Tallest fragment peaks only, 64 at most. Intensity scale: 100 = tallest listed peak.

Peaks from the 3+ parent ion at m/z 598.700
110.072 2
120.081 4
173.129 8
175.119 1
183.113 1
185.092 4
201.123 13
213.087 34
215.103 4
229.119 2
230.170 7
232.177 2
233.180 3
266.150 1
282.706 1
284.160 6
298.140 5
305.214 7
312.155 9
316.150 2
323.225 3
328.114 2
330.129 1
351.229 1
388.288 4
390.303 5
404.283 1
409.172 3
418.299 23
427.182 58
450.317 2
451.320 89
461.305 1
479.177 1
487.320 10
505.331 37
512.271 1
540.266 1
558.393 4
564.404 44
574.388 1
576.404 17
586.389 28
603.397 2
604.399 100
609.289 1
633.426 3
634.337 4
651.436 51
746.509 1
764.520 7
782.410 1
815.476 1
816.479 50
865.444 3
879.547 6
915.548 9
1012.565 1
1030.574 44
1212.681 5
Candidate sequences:
1) [TMTpro]-ISVPDVDLSLK[TMTpro] (confidence 99%)
Mods: a TMTpro tag on the N-terminus and a TMTpro tag on K11
Formula: C69[13C]14H142N14[15N]4O24
Theoretical neutral mass: 1793.0795 Da
Share of listed intensity explained: 92%
Backbone bonds with an ion: 9 of 10
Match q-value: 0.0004
Protein match: LOW QUALITY PROTEIN: neuroblast differentiation-associated protein AHNAK-like (LOC103063636, A0A9F5N5L0)
Organism: Python bivittatus
Peaks accounted for: 604.399 [b(3)], 451.320 [y(1)], 427.182 [int(PDVD)], 651.436 [y(3)], 816.479 [b(5)], 1030.574 [b(7)], 564.404 [y(2)], 505.331 [b(2)], 213.087 [int(PD)], 586.389 [b(3)-H2O], 418.299 [b(1)], 576.404 [a(3)], 201.123 [int(LS)], 487.320 [b(2)-H2O], 312.155 [int(VPD)], 915.548 [b(6)], 173.129 [int(LS-CO)], 305.214 [whole tag], 764.520 [y(4)], 879.547 [y(5)], 284.160 [int(SVP)], 298.140 [int(DLS-H2O)], 1212.681 [b(9)-H2O], 390.303 [a(1)], 185.092 [int(PD-CO)], 215.103 [int(DV)], 633.426 [y(3)-H2O], 316.150 [int(DLS)], 229.119 [int(DL)], 540.266 [int(PDVDL)], 266.150 [int(SVP-H2O)], 183.113 [int(LS-H2O)], 746.509 [y(4)-H2O], 282.706 [y(2)++], 330.129 [int(DVD)], 1012.565 [b(7)-H2O]

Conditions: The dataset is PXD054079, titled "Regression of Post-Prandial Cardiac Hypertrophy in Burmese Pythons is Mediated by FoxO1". Species sampled: Python bivittatus. Sample conditions: material: heart ventricle tissue; mixed: pooled feeding timepoints (TMT multiplex). Proteolysis: trypsin. The data come from Q Exactive HF-X. Processing: isotope clusters collapsed and converted to charge 1; other peaks left as measured.